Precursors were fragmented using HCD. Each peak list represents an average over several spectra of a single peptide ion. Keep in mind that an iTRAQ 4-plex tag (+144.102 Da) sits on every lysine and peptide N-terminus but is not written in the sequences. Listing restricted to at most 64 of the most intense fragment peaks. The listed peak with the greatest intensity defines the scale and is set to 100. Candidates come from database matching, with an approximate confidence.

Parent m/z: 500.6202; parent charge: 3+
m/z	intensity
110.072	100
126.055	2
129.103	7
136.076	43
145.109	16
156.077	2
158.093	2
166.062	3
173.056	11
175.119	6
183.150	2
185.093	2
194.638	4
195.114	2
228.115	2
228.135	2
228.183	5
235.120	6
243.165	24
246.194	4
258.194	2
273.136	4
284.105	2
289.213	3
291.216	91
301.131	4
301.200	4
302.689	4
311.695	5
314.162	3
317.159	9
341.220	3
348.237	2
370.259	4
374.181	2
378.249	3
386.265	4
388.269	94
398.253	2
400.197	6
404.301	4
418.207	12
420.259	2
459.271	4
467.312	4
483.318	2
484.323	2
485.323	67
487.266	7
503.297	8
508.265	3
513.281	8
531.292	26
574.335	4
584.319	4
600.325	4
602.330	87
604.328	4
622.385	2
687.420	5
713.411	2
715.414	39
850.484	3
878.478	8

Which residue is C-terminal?
Lysine, i.e. K.

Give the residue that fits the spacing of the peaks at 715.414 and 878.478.
Observed 163.064, residue mass 163.063, matched to tyrosine (Y).

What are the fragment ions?
y1: 291.216
y2: 388.269
y2++: 194.638
y3: 485.323
y3++: 243.165
y4: 622.385
y4++: 311.695
b2: 317.159
b3: 418.207
b4: 531.292
b5: 602.330
b6: 715.414
b7: 878.478
y2-H2O: 370.259
y3-H2O: 467.312
b3-H2O: 400.197
b4-H2O: 513.281
b5-H2O: 584.319
a4: 503.297
a5: 574.335
a6: 687.420
a7: 850.484
int. PP: 195.114
int. HP: 235.120
int. YH-CO: 273.136
int. YH: 301.131
imm. H: 110.072
imm. Y: 136.076
whole tag: 145.109

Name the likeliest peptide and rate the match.
* GDTLALYHPPK (firm, 99%)

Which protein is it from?
Signal peptidase complex catalytic subunit SEC11 (SEC11, Q8IE14), residues 71 to 81.